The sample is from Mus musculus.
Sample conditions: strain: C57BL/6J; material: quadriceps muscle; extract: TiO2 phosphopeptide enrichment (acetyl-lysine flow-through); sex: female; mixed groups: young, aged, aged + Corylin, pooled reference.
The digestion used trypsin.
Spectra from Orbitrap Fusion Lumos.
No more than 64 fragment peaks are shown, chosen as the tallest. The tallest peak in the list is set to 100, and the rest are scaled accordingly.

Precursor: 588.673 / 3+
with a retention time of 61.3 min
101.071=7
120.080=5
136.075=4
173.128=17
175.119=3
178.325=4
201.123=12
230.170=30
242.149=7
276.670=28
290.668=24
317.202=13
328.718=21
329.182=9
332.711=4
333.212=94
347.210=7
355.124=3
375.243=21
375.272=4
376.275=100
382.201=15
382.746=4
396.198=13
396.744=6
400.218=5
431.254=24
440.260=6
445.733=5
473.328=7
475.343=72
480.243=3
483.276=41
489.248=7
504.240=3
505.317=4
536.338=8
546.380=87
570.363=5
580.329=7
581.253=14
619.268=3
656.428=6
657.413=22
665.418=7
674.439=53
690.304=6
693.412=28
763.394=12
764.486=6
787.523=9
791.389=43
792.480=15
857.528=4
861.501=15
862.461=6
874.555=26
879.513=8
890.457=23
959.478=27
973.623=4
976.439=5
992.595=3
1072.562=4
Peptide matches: {"(tmt)-SPS(ph)PLVSLQAVK(tmt)": "98%"}
Formula: C71[13C]8H137N16[15N]2O24P
Monoisotopic mass: 1763.0000 Da
Backbone bonds with an ion: 9 of 11
Precursor neutral mass: 1762.997 Da
Order not shown by the fragments: P2-S3, P4-L5
Annotation: 376.275: y1+, 475.343: y2+, 546.380: y3+, 674.439: y4+, 787.523: y5+, 874.555: y6+, 973.623: y7+, 317.202: b1+, 581.253: b3+, 791.389: b5+, 890.457: b6+, 656.428: y4-H2O+, 657.413: y4-NH3+, 857.528: y6-NH3+, 483.276: b3-H3PO4+, 580.329: b4-H3PO4+, 693.412: b5-H3PO4+, 792.480: b6-H3PO4+, 879.513: b7-H3PO4+, 959.478: b7-H2O+, 992.595: b8-H3PO4+, 1072.562: b8-H2O+, 763.394: a5+, 862.461: a6+, 173.128: int. SL-CO, 201.123: int. SL, 242.149: int. LQ, 329.182: int. SLQ, 400.218: int. SLQA, 101.071: immonium Q, 230.170: intact tag